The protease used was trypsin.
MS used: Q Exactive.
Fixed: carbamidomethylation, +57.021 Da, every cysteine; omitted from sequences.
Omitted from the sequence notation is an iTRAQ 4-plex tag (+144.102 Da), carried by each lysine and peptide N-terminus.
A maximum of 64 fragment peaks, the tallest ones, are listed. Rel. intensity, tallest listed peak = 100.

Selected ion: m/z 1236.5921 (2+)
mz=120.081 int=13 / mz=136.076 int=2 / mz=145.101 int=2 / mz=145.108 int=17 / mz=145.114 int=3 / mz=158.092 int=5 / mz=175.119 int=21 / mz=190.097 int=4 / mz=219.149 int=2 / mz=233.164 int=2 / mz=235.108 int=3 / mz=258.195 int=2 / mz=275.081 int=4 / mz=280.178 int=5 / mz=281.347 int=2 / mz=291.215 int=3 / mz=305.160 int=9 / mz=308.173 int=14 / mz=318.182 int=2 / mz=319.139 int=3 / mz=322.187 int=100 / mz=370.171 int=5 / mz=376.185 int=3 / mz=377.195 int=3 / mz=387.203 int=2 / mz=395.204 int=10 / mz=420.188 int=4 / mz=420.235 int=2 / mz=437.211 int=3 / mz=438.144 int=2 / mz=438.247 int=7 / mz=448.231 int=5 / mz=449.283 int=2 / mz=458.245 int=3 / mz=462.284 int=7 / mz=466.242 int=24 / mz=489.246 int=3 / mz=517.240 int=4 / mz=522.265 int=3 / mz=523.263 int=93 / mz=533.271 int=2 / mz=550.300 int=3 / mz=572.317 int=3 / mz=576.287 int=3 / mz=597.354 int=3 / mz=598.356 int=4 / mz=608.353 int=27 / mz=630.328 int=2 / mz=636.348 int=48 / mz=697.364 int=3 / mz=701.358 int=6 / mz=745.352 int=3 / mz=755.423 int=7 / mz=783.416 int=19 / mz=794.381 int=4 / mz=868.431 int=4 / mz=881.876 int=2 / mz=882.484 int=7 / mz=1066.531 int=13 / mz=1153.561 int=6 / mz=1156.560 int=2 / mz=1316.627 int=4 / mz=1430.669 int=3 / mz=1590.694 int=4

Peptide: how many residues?
20 residues.

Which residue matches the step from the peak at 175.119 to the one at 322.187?
The gap equals 147.068 and corresponds to phenylalanine (F), which has a residue mass of 147.068.

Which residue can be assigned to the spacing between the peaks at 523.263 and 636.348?
Gap 113.085: leucine or isoleucine (L/I), residue mass 113.084.

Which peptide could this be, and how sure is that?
{"YSAGLFVCNYSPTGNFLDFR": "99%"}

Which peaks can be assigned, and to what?
Imm-F 120.081
Imm-Y 136.076
intact tag 145.108
y1-17 158.092
y1 175.119
internal CN 275.081
a1 280.178
y2-17 305.160
b1 308.173
internal GLF 318.182
internal GNF 319.139
y2 322.187
internal PTGN 370.171
internal FLD 376.185
b2-18 377.195
b2 395.204
y3-17 420.188
y3 437.211
internal CNY 438.144
a3 438.247
b3-18 448.231
b3 466.242
internal PTGNF 517.240
b4 523.263
y4-17 533.271
y4 550.300
a5 608.353
internal PTGNFL 630.328
b5 636.348
y5 697.364
a6 755.423
b6 783.416
y6-17 794.381
y7 868.431
b7 882.484
y9 1066.531
y10 1153.561
b9 1156.560
y11 1316.627
y12 1430.669
y13 1590.694